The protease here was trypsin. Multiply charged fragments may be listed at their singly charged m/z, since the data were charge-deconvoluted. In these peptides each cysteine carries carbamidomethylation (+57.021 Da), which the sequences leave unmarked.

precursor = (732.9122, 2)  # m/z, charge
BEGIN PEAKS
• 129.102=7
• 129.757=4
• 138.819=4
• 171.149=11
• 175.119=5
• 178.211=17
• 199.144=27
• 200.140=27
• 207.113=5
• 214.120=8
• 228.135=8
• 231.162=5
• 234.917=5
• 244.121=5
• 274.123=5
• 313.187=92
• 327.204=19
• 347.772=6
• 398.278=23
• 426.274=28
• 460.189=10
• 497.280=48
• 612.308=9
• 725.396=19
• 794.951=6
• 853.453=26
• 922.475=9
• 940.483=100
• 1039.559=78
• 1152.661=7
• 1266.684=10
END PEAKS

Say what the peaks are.
497.280 (y5), 612.308 (y6 +N[+0.9840]), 725.396 (y7 +L), 853.453 (y9 +GA), 940.483 (y10 +S), 1039.559 (y11 +V), 1266.684 (y13 +NI), 199.144 (b2 +VV), 313.187 (b3 +N), 426.274 (b4 +I), 129.102 (y1-H2O), 200.140 (y2-H2O), 922.475 (y10-H2O), 171.149 (a2), 398.278 (a4), 214.120 (internal VN), 228.135 (internal NI), 327.204 (internal VNI)

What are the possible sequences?
VVNIVSGALN[+0.9840]HAAAK, very strong

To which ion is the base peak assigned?
For m/z 940.483, the assignment is y10: the last 10 residues (SGALNHAAAK), charge 1+.

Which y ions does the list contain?
y5, y6, y7, y9, y10, y11 and y13.

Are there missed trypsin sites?
None present.

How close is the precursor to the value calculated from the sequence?
The computed m/z is 732.9121; the error is therefore +0.1 ppm.